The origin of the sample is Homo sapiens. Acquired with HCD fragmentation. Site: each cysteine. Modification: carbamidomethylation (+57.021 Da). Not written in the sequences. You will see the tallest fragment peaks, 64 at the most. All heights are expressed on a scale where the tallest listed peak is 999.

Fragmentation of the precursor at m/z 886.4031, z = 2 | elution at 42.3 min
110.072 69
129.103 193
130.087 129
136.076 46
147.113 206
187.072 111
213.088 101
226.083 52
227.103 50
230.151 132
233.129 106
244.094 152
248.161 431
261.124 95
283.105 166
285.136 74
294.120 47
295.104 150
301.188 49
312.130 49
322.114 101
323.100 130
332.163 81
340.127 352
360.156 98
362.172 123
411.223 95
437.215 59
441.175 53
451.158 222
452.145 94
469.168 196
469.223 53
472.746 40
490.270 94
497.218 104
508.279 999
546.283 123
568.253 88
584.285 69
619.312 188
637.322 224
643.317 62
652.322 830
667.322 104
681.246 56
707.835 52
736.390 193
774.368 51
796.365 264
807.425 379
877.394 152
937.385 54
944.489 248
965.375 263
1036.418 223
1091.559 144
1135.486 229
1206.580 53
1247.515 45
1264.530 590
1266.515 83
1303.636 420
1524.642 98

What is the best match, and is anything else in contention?
[-17.0265]-QNGGEPDFHAVEPYTK
Certainty: 99%

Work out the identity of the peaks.
110.072,Imm-H
129.103,y1-H2O
130.087,y1-NH3
136.076,Imm-Y
147.113,y1
187.072,GE internal
213.088,PD internal
226.083,b2
227.103,EP internal
230.151,y2-H2O
233.129,PY-CO internal
244.094,GGE internal
248.161,y2
261.124,PY internal
283.105,b3
285.136,FH internal
312.130,a4
322.114,b4-H2O
323.100,b4-NH3
340.127,b4
360.156,PDF internal
362.172,PYT internal
411.223,y3
437.215,HAVE internal
441.175,a5
451.158,b5-H2O
452.145,b5-NH3
469.168,b5
472.746,y8++
490.270,y4-H2O
497.218,PDFH internal
508.279,y4
546.283,y9++
568.253,b11++
619.312,y5-H2O
637.322,y5
643.317,y11-H2O++
652.322,y11++
667.322,PDFHAV internal
681.246,b7
707.835,y12-H2O++
736.390,y6
807.425,y7
877.394,p-H2O++
937.385,a9
944.489,y8
965.375,b9
1036.418,b10
1091.559,y9
1135.486,b11
1206.580,y10
1247.515,b12-NH3
1264.530,b12
1303.636,y11
1524.642,b14

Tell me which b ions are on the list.
b2, b3, b4, b5, b7, b9, b10, b11, b12 and b14.

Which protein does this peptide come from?
Signal transducer and activator of transcription 1-alpha/beta (STAT1, P42224), residues 621 to 636.

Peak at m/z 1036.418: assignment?
m/z 1036.418, ion b10, the first 10 residues (QNGGEPDFHA), charge 1+.

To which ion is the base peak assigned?
mz=508.279; ion=y4; description=the last 4 residues (PYTK), charge 1+